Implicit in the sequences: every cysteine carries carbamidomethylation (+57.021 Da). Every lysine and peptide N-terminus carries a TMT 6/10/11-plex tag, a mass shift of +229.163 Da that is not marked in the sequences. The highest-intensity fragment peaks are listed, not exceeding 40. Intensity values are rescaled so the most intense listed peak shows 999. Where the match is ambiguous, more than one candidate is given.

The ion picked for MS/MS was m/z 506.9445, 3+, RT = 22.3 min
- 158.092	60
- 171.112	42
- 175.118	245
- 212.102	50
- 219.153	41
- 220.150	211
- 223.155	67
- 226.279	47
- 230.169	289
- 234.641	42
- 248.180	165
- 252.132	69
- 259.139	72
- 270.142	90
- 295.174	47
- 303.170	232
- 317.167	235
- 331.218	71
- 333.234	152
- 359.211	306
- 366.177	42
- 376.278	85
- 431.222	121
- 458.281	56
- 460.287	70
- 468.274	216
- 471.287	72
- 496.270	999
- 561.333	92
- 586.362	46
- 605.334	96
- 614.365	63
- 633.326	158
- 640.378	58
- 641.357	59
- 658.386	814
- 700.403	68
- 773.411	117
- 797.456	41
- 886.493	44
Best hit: EHHIDPTAITR 99%
PTMs: only the fixed ones; Calculated monoisotopic mass: 1517.8153 Da; Precursor mass error: -2.4 ppm; Bonds covered: 8 of 10; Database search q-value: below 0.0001; Observed mass: 1517.812 Da; Order not fixed by the main ion series: A8-T10
Peaks accounted for:
y1 175.118
y4 460.287
y5 561.333
y6 658.386
y7 773.411
y8 886.493
b1 359.211
b2 496.270
b3 633.326
b3++ 317.167
b5++ 431.222
y1-NH3 158.092
y2-NH3 259.139
y6-H2O 640.378
y6-NH3 641.357
a1 331.218
a2 468.274
a3 605.334
PTA-H2O internal 252.132
PTA internal 270.142
HID internal 366.177
tag ion 230.169

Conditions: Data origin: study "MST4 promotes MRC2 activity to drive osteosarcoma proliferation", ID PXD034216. The material is from Homo sapiens. Sample conditions: strain: SaOS-2; material: osteosarcoma cells; tmt mix: MST4 overexpression and empty vector control, three replicates each. Peptides were produced with trypsin as the protease. Recorded with HCD fragmentation (instrument: Orbitrap Fusion).